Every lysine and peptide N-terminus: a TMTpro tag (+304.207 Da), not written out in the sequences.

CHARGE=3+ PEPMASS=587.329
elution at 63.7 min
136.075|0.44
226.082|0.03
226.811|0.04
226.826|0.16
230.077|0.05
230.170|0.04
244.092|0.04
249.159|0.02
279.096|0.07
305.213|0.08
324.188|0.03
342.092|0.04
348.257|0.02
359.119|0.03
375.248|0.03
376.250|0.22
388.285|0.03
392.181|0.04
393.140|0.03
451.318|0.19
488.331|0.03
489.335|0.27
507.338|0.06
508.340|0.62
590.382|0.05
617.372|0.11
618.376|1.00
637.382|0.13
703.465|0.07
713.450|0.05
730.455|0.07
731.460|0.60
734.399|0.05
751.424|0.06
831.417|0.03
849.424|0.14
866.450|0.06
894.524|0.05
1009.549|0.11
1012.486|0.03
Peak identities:
136.075,Imm-Y
226.082,NE-H2O internal
230.077,DN internal
244.092,NE internal
279.096,YD internal
305.213,tag ion
348.257,a1
359.119,DNE internal
376.250,b1
392.181,LYD internal
393.140,YDN internal
451.318,y1
489.335,b2
508.340,y2
590.382,a3
618.376,b3
637.382,y3
703.465,a4
713.450,b4-H2O
731.460,b4
734.399,y4-NH3
751.424,y4
849.424,y5-NH3
866.450,y5
894.524,b5
1009.549,b6
1012.486,y6-NH3
Assignment: AIELYDNEGK
Confidence: firm
PTMs: only the fixed ones; Chemical formula: C66[13C]14H128N14[15N]4O25; Theoretical neutral mass: 1758.9649 Da; Cleavages seen: 9 of 9; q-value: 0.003; Measured neutral mass: 1758.965 Da

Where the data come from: The protease used was trypsin. For these measurements the instrument was Orbitrap Fusion Lumos.